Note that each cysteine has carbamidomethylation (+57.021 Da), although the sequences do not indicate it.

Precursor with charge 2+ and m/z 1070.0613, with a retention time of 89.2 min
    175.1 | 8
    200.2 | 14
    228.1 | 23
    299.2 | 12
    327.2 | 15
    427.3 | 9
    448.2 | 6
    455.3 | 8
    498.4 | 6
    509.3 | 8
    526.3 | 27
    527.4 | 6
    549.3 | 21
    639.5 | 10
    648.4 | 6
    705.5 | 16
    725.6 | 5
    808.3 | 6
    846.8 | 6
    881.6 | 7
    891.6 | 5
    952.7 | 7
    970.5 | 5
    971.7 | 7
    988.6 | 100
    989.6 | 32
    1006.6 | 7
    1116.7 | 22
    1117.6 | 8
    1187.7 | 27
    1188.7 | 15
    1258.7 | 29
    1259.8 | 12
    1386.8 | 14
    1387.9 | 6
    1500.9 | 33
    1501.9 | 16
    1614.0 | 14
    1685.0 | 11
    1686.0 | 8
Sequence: NIVQAINQAAQPWGVTCLR
Confidence: very high, 99%
Runners-up: n/a
Formula: C93H151N29O27S | Calculated mass: 2138.1055 Da | Precursor error: +1.2 ppm | Intensity explained: 98% | Bond coverage: 16 of 18 | Precursor neutral mass: 2138.108 Da | Stretches of unproven order: N1-I2, C17-L18
Marked peaks:
    175.1 | 8 y1
    200.2 | 14 a2
    228.1 | 23 b2
    299.2 | 12 a3
    327.2 | 15 b3
    427.3 | 9 a4
    448.2 | 6 y3
    455.3 | 8 b4
    498.4 | 6 a5
    509.3 | 8 b5-17
    526.3 | 27 b5
    527.4 | 6 b5 M+1
    549.3 | 21 y4
    639.5 | 10 b6
    648.4 | 6 y5
    705.5 | 16 y6
    725.6 | 5 a7
    808.3 | 6 unassigned
    846.8 | 6 unassigned
    881.6 | 7 b8
    891.6 | 5 y7
    952.7 | 7 b9
    970.5 | 5 y8-18
    971.7 | 7 y8-17
    988.6 | 100 y8
    989.6 | 32 y8 M+1
    1006.6 | 7 b10-17
    1116.7 | 22 y9
    1117.6 | 8 y9 M+1
    1187.7 | 27 y10
    1188.7 | 15 y10 M+1
    1258.7 | 29 y11
    1259.8 | 12 y11 M+1
    1386.8 | 14 y12
    1387.9 | 6 y12 M+1
    1500.9 | 33 y13
    1501.9 | 16 y13 M+1
    1614.0 | 14 y14
    1685.0 | 11 y15
    1686.0 | 8 y15 M+1

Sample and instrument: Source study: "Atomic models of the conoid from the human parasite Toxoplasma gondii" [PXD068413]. Taxon: Toxoplasma gondii. Digest: trypsin. The instrument was Orbitrap Eclipse. The fragment scans are low resolution (about ±0.5 m/z).